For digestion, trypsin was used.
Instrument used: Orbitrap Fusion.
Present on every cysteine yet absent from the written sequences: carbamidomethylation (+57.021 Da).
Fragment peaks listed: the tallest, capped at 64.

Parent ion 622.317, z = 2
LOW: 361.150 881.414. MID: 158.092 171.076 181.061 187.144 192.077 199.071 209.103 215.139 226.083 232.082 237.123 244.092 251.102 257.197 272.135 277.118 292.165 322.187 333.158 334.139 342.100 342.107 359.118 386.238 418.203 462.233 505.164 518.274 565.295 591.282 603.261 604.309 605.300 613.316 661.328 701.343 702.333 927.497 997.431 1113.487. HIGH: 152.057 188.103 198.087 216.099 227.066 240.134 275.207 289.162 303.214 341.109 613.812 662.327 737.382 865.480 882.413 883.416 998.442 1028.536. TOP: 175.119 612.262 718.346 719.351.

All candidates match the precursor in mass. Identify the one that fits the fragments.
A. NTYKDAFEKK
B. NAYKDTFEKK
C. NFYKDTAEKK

NTYKDAFEKK, choice A. Tally of matched b and y ions: 6 for A, 2 for B and 2 for C.

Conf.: 99%
Peak labels:
- 188.103: a2
- 198.087: b2-H2O
- 199.071: b2-NH3
- 216.099: b2
- 257.197: y2-H2O
- 275.207: y2
- 334.139: internal DAF
- 361.150: b3-H2O
- 386.238: y3-H2O
- 462.233: internal KDAF
- 565.295: y9(2+)
- 613.316: parent-H2O(2+)
- 613.812: parent-NH3(2+)
- 737.382: y6
- 865.480: y7
- 1028.536: y8